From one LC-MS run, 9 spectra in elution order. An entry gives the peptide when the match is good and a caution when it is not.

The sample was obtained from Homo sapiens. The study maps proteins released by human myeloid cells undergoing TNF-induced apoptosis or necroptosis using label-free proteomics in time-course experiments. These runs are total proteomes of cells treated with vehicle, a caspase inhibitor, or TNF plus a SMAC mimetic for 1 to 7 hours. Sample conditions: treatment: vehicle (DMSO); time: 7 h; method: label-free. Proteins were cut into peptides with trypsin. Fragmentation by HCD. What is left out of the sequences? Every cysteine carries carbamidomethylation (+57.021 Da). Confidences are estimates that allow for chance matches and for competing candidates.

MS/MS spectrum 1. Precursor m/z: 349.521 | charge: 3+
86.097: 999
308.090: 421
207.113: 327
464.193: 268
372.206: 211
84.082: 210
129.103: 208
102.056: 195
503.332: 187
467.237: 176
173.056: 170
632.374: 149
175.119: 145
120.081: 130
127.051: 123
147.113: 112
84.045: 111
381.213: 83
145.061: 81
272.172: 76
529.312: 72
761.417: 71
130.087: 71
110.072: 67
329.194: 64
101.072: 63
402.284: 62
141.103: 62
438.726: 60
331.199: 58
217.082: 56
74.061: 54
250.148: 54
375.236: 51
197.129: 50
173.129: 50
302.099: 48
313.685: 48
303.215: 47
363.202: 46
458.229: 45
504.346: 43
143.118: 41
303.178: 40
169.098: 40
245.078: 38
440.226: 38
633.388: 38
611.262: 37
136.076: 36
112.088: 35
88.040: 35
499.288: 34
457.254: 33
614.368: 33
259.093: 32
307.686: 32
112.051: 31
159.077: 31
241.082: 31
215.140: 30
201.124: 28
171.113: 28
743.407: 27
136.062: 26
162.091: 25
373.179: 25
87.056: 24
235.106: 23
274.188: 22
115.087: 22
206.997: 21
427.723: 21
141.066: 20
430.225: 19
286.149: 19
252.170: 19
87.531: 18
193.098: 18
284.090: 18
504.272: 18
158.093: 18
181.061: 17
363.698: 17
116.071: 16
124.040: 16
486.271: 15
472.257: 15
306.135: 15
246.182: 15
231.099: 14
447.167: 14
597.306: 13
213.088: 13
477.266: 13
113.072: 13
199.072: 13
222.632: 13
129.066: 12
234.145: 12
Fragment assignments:
m/z 86.10: immonium L/I
m/z 372.21: y6-H2O++
m/z 84.08: immonium K-NH3
m/z 129.10: y1-H2O
m/z 102.06: immonium E
m/z 503.33: y4
m/z 467.24: y8++
m/z 632.37: y5
m/z 147.11: y1
m/z 84.05: immonium E-H2O
m/z 381.21: y6++
m/z 761.42: y6
m/z 130.09: y1-NH3
m/z 402.28: y3
m/z 438.73: y7++
m/z 74.06: y1++
m/z 302.10: int(GDE)
m/z 303.22: y2
m/z 458.23: y8-H2O++
m/z 143.12: a2
m/z 112.09: immonium R-NH3
m/z 88.04: immonium D
m/z 614.37: y5-H2O
m/z 307.69: y5-H2O++
m/z 171.11: b2
m/z 743.41: y6-H2O
m/z 252.17: y4++
m/z 284.09: int(GDE-H2O)
m/z 486.27: int(ETVR)
Possible peptides:
  LGDEETVRK - 0.99

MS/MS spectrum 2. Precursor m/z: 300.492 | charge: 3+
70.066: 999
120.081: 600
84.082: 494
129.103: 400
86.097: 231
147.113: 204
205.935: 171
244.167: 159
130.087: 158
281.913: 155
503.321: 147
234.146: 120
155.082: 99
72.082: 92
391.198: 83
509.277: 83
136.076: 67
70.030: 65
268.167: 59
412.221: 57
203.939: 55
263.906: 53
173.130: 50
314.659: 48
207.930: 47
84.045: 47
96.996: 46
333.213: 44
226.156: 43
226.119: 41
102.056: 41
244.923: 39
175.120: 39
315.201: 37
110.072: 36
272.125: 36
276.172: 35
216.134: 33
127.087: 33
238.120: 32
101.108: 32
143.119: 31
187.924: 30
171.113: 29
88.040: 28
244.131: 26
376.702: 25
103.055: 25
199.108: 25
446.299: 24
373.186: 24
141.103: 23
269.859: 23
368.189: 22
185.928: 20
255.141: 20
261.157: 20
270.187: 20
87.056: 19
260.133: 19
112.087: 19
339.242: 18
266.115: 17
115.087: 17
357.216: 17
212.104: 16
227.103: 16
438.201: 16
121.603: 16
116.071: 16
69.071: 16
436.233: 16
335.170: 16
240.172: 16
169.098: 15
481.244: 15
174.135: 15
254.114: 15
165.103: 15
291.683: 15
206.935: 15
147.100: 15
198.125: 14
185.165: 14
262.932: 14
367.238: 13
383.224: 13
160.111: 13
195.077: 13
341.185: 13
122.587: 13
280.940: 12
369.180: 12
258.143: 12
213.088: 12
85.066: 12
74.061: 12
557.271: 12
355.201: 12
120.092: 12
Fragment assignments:
m/z 70.07: immonium P
m/z 120.08: immonium F
m/z 84.08: immonium K-NH3
m/z 129.10: y1-H2O
m/z 147.11: y1
m/z 244.17: y2
m/z 130.09: y1-NH3
m/z 391.20: b3
m/z 509.28: y5
m/z 412.22: y4
m/z 226.16: y2-H2O
m/z 315.20: y3
m/z 276.17: b2
m/z 101.11: immonium K
m/z 88.04: immonium D
m/z 376.70: y7++
m/z 373.19: b3-H2O
m/z 368.19: y7-NH3++
m/z 255.14: y5++
m/z 266.12: int(PN(-17.03)A)
m/z 438.20: int(KDPN(-17.03))
m/z 341.19: int(KDP)
m/z 122.59: y2++
m/z 74.06: y1++
Possible peptides:
  FKDPN(-17.03)APK - 0.75

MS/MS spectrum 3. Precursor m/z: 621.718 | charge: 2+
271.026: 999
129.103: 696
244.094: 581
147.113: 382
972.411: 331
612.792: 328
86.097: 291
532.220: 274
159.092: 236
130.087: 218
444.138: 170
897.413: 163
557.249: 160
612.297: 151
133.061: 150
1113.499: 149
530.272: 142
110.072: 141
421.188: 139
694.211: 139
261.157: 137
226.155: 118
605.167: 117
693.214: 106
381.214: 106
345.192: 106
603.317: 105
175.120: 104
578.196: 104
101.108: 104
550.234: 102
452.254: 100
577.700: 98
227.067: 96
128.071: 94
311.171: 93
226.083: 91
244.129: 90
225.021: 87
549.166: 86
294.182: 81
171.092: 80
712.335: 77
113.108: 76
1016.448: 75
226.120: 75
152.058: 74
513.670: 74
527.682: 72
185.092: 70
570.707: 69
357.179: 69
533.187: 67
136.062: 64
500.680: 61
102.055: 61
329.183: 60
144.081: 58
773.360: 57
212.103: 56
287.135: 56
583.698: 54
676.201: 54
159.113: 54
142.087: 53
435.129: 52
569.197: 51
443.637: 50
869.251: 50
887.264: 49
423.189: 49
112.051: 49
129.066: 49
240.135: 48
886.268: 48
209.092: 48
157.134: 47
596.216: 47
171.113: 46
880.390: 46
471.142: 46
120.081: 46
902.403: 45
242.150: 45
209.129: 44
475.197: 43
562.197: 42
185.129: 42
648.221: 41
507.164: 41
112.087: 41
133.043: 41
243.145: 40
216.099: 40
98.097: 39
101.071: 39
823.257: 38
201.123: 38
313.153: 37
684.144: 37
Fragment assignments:
m/z 129.10: y1-H2O
m/z 244.09: b2
m/z 147.11: y1
m/z 86.10: immonium L/I
m/z 532.22: y4-H2O
m/z 130.09: y1-NH3
m/z 421.19: y3
m/z 261.16: y2
m/z 693.21: b6
m/z 101.11: immonium K
m/z 550.23: y4
m/z 227.07: b2-NH3
m/z 226.08: b2-H2O
m/z 244.13: y2-NH3
m/z 357.18: b3
m/z 102.06: immonium E
m/z 329.18: a3
m/z 435.13: y7-NH3++
m/z 443.64: y7++
m/z 869.25: y7-NH3
m/z 887.26: y7 M+1
m/z 886.27: y7
m/z 133.04: immonium C(cam)
m/z 243.15: y2-H2O
m/z 216.10: a2
m/z 101.07: immonium Q
Possible peptides:
  DQLPADECNK + an iron(III) ion in place of three protons (+52.911 Da) (site open) - 0.90

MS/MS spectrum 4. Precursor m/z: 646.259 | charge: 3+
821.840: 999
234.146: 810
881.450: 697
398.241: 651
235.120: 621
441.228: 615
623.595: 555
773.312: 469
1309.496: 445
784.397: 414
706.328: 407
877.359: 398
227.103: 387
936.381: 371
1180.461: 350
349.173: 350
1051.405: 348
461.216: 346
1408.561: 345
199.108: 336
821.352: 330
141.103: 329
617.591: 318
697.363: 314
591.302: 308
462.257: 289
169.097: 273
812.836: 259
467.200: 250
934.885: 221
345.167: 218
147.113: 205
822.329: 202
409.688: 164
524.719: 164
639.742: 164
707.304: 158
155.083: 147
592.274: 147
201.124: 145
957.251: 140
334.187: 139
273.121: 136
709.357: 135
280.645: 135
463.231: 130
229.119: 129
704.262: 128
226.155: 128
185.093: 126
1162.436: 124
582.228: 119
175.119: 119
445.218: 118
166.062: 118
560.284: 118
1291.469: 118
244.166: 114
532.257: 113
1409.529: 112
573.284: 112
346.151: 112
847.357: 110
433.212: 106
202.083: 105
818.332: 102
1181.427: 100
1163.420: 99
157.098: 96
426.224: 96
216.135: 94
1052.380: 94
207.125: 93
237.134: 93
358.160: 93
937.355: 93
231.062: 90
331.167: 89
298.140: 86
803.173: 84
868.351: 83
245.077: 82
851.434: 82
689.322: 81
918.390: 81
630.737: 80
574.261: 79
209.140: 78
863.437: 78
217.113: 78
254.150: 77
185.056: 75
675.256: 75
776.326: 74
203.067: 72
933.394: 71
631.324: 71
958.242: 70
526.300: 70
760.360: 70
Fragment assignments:
m/z 881.45: y10
m/z 398.24: y4
m/z 441.23: y10++
m/z 784.40: y9
m/z 697.36: y8
m/z 147.11: y1
m/z 957.25: b9
m/z 226.16: y2-H2O
m/z 244.17: y2
m/z 803.17: b7
m/z 863.44: y10-H2O
m/z 526.30: y6
Possible peptides:
  M(+15.99)EEESGAPGVPSGNGAPGPK + an iron(III) ion in place of three protons (+52.911 Da) (site open) - 0.40

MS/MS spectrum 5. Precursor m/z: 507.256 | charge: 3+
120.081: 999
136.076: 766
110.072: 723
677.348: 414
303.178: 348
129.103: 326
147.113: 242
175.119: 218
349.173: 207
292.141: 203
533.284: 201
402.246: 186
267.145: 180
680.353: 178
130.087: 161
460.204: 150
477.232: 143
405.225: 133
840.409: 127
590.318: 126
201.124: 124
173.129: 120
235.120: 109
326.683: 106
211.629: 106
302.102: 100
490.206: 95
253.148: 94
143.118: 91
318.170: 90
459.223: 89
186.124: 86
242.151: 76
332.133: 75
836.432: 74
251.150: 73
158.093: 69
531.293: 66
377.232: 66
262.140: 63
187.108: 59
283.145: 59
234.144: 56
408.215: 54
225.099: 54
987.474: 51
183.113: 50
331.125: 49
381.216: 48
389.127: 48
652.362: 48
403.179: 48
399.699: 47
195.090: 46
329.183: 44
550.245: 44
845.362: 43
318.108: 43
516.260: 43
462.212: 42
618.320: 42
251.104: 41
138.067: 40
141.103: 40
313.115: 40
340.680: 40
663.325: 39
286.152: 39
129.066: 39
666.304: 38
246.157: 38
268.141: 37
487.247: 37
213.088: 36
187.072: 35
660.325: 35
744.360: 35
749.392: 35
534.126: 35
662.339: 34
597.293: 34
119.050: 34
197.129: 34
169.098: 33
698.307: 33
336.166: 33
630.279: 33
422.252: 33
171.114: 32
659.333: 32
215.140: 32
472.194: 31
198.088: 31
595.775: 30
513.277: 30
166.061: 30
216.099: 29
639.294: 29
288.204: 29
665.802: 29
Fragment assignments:
m/z 120.08: immonium F
m/z 136.08: immonium Y
m/z 110.07: immonium H
m/z 677.35: y6
m/z 129.10: y1-H2O
m/z 147.11: y1
m/z 349.17: y3
m/z 292.14: b3
m/z 533.28: b5
m/z 267.15: b5++
m/z 680.35: b6
m/z 130.09: y1-NH3
m/z 460.20: y4-NH3
m/z 477.23: y4
m/z 405.23: b4
m/z 840.41: y7
m/z 590.32: y5
m/z 201.12: int(SL)
m/z 173.13: int(SL-CO)
m/z 459.22: y4-H2O
m/z 242.15: int(LQ)
m/z 251.15: int(HL)
m/z 377.23: a4
m/z 262.14: y2
m/z 987.47: y8
m/z 183.11: int(SL-H2O)
m/z 331.13: int(QSD)
m/z 652.36: a6
m/z 195.09: int(GH)
m/z 329.18: int(SLQ)
m/z 516.26: b5-NH3
m/z 251.10: int(YS)
m/z 313.12: int(QSD-H2O)
m/z 340.68: b6++
m/z 663.33: b6-NH3
m/z 660.33: y6-NH3
m/z 662.34: b6-H2O
m/z 659.33: y6-H2O
m/z 198.09: int(QS-H2O)
m/z 216.10: int(QS)
Possible peptides:
  PGHLQFYSLQSDK - 0.99

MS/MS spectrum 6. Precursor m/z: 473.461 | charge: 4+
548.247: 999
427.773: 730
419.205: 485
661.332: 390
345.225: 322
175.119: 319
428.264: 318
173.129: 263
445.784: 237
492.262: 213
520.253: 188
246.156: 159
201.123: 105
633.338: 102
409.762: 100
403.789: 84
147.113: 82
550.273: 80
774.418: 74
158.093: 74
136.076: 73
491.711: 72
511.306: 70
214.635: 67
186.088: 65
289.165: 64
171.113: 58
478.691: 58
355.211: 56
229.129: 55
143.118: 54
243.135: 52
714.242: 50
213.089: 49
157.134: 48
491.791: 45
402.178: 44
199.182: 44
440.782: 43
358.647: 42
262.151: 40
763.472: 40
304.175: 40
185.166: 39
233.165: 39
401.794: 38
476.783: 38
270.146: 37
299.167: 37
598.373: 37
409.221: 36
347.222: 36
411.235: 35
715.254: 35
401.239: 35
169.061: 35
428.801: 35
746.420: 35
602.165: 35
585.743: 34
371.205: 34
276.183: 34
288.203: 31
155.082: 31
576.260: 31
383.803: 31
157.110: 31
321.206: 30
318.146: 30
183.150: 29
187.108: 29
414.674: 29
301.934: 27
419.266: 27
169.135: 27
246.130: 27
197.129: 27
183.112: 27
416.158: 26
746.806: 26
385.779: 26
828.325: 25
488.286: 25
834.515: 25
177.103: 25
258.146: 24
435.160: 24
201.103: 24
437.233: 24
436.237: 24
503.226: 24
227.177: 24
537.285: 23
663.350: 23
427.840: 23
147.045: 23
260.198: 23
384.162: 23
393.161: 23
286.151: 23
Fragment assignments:
m/z 548.25: b4
m/z 419.21: b3
m/z 661.33: b5
m/z 345.23: y3
m/z 175.12: y1
m/z 428.26: y4-CH4SO
m/z 492.26: y4
m/z 520.25: a4
m/z 246.16: y2
m/z 633.34: a5
m/z 774.42: b6
m/z 158.09: y1-NH3
m/z 478.69: b7++
m/z 229.13: y2-NH3
m/z 402.18: b3-NH3
m/z 304.18: b2
m/z 598.37: y6-CH4SO
m/z 746.42: a6
m/z 276.18: a2
m/z 157.11: y1-H2O
m/z 201.10: b3-H2O++
Possible peptides:
  RFDEILEASDGIM(+15.99)VAR with an iron(III) ion in place of three protons (+52.911 Da) (unlocalised) - 0.90

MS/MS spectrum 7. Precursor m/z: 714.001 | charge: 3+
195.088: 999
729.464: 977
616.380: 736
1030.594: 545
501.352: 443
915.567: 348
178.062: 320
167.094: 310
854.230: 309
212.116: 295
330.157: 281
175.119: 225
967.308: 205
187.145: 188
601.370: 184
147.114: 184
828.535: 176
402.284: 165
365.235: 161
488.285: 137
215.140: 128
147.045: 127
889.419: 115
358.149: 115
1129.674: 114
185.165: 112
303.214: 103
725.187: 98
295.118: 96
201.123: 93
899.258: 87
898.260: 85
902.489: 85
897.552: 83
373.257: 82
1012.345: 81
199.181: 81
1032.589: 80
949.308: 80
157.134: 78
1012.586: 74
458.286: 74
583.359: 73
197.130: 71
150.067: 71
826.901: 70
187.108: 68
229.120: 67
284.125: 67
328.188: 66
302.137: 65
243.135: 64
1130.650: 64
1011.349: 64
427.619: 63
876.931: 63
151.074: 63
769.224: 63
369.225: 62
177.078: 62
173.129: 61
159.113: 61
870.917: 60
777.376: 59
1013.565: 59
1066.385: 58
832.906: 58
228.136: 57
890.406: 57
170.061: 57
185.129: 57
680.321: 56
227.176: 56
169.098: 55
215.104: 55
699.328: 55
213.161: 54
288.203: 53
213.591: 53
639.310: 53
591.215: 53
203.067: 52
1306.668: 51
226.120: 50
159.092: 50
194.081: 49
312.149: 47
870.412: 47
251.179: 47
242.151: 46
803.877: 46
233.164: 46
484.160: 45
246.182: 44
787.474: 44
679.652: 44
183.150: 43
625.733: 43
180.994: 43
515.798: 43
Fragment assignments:
m/z 195.09: b2
m/z 729.46: y6
m/z 616.38: y5
m/z 1030.59: y9
m/z 501.35: y4
m/z 915.57: y8
m/z 167.09: a2
m/z 330.16: a3
m/z 147.11: y1
m/z 828.54: y7
m/z 402.28: y3
m/z 365.24: y6++
m/z 215.14: int(EL-CO)
m/z 358.15: b3
m/z 1129.67: y10
m/z 185.17: int(LV-CO)
m/z 303.21: y2
m/z 201.12: int(LD-CO)
m/z 899.26: b8 M+1
m/z 898.26: b8
m/z 897.55: y8-H2O
m/z 1012.59: y9-H2O
m/z 458.29: y8++
m/z 187.11: int(SV)
m/z 229.12: int(LD)
m/z 284.13: int(VDS-H2O)
m/z 328.19: int(LVD)
m/z 302.14: int(VDS)
m/z 243.14: int(EL)
m/z 1011.35: b9
m/z 769.22: b7
m/z 177.08: b2-H2O
m/z 159.11: int(SV-CO)
m/z 1013.57: y9-NH3
m/z 169.10: int(SV-H2O)
m/z 215.10: int(VD)
m/z 213.16: int(LV)
m/z 203.07: int(DS)
m/z 251.18: y4++
m/z 515.80: y9++
Possible peptides:
  GHYTEGAELVDSVLDVVRK and an iron(III) ion in place of three protons (+52.911 Da), position not fixed by the fragments - 0.90

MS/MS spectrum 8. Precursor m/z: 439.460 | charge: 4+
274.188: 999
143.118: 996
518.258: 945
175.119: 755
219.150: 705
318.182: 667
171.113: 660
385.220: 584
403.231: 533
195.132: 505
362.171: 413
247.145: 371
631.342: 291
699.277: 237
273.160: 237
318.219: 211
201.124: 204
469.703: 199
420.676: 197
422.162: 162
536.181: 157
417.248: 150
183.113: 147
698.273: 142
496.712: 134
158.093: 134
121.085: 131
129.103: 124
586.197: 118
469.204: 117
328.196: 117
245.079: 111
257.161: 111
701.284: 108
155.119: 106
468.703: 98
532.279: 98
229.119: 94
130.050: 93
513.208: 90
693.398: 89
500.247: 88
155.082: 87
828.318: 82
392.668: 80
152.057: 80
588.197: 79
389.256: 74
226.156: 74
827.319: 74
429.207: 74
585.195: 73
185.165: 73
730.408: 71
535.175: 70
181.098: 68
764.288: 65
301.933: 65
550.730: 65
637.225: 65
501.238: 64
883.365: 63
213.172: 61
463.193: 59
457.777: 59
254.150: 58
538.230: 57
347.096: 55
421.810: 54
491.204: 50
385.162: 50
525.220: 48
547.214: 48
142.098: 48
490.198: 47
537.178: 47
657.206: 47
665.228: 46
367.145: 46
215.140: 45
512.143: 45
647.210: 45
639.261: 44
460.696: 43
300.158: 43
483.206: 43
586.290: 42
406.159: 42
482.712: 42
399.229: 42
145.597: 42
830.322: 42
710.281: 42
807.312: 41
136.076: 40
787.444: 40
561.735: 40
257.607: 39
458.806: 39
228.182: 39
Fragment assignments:
m/z 274.19: y2
m/z 143.12: a2
m/z 518.26: y4
m/z 175.12: y1
m/z 219.15: int(VF-CO)
m/z 318.18: b3
m/z 171.11: b2
m/z 385.22: y3-H2O
m/z 403.23: y3
m/z 247.15: int(VF)
m/z 631.34: y5
m/z 201.12: int(TV)
m/z 417.25: b4
m/z 183.11: int(TV-H2O)
m/z 698.27: b6
m/z 158.09: y1-NH3
m/z 245.08: int(DE)
m/z 257.16: y2-NH3
m/z 229.12: int(ID)
m/z 500.25: y4-H2O
m/z 389.26: a4
m/z 827.32: b7
m/z 585.20: b5
m/z 730.41: y6
Possible peptides:
  AVFVDLEPTVIDEVR with an iron(III) ion in place of three protons (+52.911 Da) (unlocalised) - 0.90

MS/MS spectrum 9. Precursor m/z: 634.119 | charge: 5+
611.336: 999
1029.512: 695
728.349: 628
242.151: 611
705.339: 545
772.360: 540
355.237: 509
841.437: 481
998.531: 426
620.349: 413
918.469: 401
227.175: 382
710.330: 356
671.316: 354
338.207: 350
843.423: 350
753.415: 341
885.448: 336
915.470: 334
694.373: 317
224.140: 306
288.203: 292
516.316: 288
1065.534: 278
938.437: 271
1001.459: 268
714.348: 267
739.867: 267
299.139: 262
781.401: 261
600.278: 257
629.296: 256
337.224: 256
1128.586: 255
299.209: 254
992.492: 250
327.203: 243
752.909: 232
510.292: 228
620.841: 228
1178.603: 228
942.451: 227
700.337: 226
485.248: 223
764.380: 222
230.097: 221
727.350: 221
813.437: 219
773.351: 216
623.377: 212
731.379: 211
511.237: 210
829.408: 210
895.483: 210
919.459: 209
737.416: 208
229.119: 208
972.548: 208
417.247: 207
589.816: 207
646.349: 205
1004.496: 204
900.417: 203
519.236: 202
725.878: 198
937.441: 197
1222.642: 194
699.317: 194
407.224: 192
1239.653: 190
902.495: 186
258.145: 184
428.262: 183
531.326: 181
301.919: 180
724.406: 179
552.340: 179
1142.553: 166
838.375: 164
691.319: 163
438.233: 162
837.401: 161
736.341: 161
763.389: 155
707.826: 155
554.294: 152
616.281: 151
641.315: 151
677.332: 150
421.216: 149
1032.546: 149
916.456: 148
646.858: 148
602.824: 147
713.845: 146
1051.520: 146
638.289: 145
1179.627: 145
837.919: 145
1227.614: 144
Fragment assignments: none
Possible peptides: no peptide assigned